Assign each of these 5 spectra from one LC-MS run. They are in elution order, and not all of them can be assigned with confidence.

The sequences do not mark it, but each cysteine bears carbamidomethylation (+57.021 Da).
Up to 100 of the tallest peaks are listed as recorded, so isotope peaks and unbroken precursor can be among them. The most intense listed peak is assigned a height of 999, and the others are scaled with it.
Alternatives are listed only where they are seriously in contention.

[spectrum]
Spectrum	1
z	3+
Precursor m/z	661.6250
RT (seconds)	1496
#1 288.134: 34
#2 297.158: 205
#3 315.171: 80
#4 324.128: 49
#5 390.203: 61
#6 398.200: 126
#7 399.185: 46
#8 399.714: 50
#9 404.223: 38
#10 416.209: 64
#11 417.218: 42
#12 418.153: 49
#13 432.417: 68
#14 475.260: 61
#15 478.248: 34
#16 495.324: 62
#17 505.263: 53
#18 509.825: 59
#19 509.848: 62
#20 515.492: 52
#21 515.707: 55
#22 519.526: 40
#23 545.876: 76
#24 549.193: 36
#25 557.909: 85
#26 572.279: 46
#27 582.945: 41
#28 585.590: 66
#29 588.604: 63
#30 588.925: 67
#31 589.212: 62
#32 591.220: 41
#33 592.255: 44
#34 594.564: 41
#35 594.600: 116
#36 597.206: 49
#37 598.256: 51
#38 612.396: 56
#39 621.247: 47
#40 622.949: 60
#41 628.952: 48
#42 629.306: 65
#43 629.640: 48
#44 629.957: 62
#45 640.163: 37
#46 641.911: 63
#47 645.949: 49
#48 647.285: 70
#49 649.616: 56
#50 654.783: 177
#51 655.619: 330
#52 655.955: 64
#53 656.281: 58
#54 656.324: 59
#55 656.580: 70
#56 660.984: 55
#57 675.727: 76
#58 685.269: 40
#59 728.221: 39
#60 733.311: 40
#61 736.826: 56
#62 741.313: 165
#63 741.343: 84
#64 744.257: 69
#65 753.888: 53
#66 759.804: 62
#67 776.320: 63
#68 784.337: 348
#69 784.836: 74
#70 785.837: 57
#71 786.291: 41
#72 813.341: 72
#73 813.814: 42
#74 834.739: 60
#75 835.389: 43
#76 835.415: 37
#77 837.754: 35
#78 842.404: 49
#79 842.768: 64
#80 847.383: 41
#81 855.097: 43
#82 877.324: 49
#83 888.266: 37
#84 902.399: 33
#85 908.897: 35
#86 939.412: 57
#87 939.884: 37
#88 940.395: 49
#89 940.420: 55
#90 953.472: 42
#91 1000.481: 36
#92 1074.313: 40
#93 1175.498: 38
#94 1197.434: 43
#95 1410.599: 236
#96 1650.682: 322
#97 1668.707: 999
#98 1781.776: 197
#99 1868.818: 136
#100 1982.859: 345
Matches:
1) NSITSATDEQPHIGNY(ph)R [probable, 90%]
PTMs: phosphorylation on Y16 | Intensity explained: 46% | Bonds covered: 7 of 16 | Measured neutral mass: 1981.853 Da
Fragment annotation: 418.153 -> y2; 589.212 -> y4; 654.783 -> y10 2+; 784.337 -> y13 2+; 1668.707 -> y14; 1781.776 -> y15; 594.600 -> y15 3+; 1868.818 -> y16; 315.171 -> b3; 416.209 -> b4; 685.269 -> y5-NH3; 1175.498 -> y9-H2O; 1650.682 -> y14-H2O; 297.158 -> b3-H2O; 398.200 -> b4-H2O; 399.185 -> b4-NH3; 655.619 -> prec-H2O 3+; 1982.859 -> prec; 655.955 -> prec-H2O 3+ M+1; 784.836 -> y13 2+ M+1

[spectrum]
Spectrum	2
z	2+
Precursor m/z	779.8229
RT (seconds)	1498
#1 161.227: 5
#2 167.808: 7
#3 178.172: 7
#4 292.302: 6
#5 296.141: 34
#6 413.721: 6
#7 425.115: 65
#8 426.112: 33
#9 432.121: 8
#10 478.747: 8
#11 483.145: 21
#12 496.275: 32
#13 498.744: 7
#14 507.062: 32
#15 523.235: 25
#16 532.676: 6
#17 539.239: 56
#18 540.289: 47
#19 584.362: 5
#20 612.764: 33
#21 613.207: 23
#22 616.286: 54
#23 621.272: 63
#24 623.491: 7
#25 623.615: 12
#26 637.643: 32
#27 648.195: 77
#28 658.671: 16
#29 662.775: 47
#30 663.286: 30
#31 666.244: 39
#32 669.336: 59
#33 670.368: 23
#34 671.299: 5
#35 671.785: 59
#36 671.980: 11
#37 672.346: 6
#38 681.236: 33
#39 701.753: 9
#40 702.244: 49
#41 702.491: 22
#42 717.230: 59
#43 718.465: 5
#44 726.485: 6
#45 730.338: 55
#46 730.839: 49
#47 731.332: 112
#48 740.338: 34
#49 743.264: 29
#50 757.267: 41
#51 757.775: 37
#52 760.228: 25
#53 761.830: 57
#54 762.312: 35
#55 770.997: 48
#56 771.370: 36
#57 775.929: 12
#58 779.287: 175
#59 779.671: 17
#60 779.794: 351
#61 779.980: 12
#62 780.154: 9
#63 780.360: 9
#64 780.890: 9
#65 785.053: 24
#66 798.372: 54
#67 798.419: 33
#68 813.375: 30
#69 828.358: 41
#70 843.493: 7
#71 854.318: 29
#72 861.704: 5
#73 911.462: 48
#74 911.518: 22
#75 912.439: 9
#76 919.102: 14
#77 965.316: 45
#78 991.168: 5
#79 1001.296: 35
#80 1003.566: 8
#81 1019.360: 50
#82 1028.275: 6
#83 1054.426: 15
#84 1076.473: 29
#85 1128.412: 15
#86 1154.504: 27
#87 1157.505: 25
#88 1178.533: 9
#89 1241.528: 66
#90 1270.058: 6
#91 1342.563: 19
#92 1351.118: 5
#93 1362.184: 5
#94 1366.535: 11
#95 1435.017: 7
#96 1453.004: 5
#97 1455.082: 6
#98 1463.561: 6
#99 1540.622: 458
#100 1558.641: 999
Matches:
1) ESTSY(ph)IEEHIDR [secure, 99%]
PTMs: phosphorylation on Y5 | Intensity explained: 38% | Bonds covered: 7 of 11 | Measured neutral mass: 1557.631 Da
Fragment annotation: 540.289 -> y4; 669.336 -> y5; 798.372 -> y6; 911.462 -> y7; 1154.504 -> y8; 1241.528 -> y9; 621.272 -> y9 2+; 1342.563 -> y10; 671.785 -> y10 2+; 648.195 -> b5; 1019.360 -> b8; 612.764 -> y9-NH3 2+; 662.775 -> y10-H2O 2+; 663.286 -> y10-NH3 2+; 743.264 -> b6-H2O; 1366.535 -> b11-H2O; 1558.641 -> prec

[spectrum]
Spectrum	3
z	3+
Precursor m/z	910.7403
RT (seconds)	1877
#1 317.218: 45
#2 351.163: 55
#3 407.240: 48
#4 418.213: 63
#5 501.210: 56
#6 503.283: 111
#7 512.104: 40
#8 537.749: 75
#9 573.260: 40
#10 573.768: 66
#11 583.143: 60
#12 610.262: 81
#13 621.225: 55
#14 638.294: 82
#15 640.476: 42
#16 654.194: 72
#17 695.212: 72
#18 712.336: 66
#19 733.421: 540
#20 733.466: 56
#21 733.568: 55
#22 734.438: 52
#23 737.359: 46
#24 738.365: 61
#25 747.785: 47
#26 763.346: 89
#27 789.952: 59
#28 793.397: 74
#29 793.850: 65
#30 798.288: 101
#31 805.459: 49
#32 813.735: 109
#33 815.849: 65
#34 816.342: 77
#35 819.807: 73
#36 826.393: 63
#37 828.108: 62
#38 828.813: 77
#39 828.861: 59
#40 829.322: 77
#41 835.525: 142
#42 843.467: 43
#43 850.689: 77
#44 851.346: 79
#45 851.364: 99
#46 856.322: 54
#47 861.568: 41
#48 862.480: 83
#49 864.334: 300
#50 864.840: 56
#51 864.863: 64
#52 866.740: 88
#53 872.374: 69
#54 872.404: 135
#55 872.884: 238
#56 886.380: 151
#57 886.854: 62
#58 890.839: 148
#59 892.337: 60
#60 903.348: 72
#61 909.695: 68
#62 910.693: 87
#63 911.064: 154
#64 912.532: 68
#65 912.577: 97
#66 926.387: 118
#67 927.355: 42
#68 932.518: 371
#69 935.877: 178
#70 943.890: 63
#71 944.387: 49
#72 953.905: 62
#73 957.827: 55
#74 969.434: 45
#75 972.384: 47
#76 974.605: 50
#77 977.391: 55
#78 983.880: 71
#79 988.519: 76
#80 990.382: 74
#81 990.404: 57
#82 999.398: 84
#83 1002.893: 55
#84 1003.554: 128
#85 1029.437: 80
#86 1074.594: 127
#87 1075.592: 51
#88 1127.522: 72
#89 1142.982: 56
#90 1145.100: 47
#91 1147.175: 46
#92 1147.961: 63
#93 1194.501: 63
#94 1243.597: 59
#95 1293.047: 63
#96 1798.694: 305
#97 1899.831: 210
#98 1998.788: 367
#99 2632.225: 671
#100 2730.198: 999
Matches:
1) VVHASGDASYSAGDS(ph)GDAAAQPAFTGIK [probable, 85%]
PTMs: phosphorylation on S15 | Intensity explained: 42% | Bonds covered: 11 of 27 | Measured neutral mass: 2729.199 Da
Fragment annotation: 317.218 -> y3; 733.421 -> y7; 932.518 -> y9; 1003.554 -> y10; 1074.594 -> y11; 828.861 -> y17 2+; 872.374 -> y18 2+; 953.905 -> y19 2+; 407.240 -> b4; 737.359 -> b8; 537.749 -> b11 2+; 573.260 -> b12 2+; 828.813 -> b17 2+; 864.334 -> b18 2+; 1798.694 -> b19; 999.398 -> b21 2+; 843.467 -> y8-H2O; 969.434 -> b10-H2O; 1127.522 -> b12-H2O; 819.807 -> b17-H2O 2+; 890.839 -> b19-H2O 2+; 886.380 -> b20-H3PO4 2+; 1899.831 -> b21-H3PO4; 990.382 -> b21-H2O 2+; 1147.961 -> b24-H2O 2+; 2730.198 -> prec; 829.322 -> b17 2+ M+1; 864.840 -> b18 2+ M+1; 1075.592 -> y11 M+1

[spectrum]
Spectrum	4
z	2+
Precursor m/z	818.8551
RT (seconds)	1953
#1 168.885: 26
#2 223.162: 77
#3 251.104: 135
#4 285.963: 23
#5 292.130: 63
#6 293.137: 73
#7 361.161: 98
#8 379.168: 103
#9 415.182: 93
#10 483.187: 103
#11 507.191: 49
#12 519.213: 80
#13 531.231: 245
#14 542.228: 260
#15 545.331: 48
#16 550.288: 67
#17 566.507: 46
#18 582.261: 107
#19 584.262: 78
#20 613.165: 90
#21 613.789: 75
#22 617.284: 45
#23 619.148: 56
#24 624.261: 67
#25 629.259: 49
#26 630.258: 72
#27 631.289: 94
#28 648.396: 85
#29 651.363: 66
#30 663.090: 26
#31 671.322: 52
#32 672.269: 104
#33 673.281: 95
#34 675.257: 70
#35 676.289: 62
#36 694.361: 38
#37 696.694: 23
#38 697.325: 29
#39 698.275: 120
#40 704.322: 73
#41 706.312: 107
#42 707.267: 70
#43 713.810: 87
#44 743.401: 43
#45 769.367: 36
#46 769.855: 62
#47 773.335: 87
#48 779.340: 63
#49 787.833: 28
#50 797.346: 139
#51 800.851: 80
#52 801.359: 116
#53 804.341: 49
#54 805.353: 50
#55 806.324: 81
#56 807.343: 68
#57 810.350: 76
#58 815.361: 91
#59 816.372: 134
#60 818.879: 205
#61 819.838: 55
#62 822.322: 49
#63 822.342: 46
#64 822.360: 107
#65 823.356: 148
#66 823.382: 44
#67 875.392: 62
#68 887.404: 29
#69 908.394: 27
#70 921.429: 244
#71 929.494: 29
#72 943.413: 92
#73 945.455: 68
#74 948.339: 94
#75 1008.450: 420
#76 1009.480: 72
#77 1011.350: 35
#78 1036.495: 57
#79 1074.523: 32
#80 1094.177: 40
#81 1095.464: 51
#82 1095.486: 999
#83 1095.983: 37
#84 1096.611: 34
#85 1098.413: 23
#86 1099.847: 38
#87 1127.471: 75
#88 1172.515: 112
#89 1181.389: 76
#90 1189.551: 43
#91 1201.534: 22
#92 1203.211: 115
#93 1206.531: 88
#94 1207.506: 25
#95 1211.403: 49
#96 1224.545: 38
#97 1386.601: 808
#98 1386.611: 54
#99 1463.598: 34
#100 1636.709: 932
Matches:
1) SYYQSSVQYLY(ph)R [probable, 95%]
2) SYYQSSVQY(ph)LYR [outside chance, 5%]
PTMs: phosphorylation on Y11 | Intensity explained: 41% | Bonds covered: 7 of 11 | Measured neutral mass: 1635.696 Da
Fragment annotation under the best match: 531.231 -> y3; 822.360 -> y5; 921.429 -> y6; 1008.450 -> y7; 1095.486 -> y8; 1386.611 -> y10; 251.104 -> b2; 542.228 -> b4; 629.259 -> b5; 815.361 -> b7; 943.413 -> b8; 676.289 -> y4-H2O; 1206.531 -> y9-NH3; 698.275 -> b6-H2O; 797.346 -> b7-H2O; 1201.534 -> b10-H2O; 769.855 -> prec-H3PO4 2+; 810.350 -> prec-NH3 2+; 1636.709 -> prec

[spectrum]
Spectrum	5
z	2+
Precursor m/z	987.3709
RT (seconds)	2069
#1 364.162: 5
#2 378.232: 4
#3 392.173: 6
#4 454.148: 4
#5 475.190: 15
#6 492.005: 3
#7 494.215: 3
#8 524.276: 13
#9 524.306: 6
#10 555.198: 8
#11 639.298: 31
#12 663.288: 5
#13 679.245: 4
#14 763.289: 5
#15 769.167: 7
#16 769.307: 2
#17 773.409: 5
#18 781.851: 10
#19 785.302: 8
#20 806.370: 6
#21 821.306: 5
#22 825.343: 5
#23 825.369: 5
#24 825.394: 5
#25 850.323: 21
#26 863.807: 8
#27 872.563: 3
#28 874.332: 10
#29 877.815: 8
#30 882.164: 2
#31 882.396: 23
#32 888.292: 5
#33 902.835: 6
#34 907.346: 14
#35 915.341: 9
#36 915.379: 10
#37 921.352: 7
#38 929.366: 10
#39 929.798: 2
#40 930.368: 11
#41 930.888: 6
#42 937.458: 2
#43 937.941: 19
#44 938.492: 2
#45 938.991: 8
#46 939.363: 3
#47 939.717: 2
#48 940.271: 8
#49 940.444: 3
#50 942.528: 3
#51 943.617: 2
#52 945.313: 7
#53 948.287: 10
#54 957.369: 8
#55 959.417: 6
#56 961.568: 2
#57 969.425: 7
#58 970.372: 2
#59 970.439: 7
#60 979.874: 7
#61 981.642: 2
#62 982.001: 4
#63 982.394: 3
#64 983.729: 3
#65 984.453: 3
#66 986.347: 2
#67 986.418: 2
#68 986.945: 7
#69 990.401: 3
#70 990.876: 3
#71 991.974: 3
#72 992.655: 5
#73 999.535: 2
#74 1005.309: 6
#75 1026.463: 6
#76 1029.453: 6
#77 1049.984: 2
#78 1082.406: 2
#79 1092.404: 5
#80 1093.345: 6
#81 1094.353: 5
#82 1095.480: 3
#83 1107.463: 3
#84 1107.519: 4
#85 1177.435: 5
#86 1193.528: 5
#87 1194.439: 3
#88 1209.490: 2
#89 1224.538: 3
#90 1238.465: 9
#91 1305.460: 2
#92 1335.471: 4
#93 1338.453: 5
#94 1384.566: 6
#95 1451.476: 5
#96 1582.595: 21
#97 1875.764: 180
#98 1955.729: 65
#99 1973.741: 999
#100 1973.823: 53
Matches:
1) GGGGYTCQS(ph)GSGWDEFTK [uncertain, 60%]
2) GGGGYTCQSGS(ph)GWDEFTK [outside chance, 15%]
3) GGGGYT(ph)CQSGSGWDEFTK [outside chance, 15%]
Measured neutral mass: 1972.727 Da
Fragment annotation under the best match: 524.276 -> y4; 639.298 -> y5; 825.369 -> y6; 882.396 -> y7; 969.425 -> y8; 1026.463 -> y9; 1582.595 -> y13; 930.368 -> y16 2+; 948.287 -> b9; 1005.309 -> b10; 1335.471 -> b13; 1095.480 -> y10-H3PO4; 921.352 -> y16-H2O 2+; 475.190 -> b6-H2O; 763.289 -> b8-H2O; 850.323 -> b9-H3PO4; 907.346 -> b10-H3PO4; 1973.741 -> prec

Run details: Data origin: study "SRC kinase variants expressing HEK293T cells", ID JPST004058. Sample from Homo sapiens. Experimental condition: strain: HEK293T; material: cell lysate; extract: TiO2 phosphopeptide enrichment. The protease here was trypsin.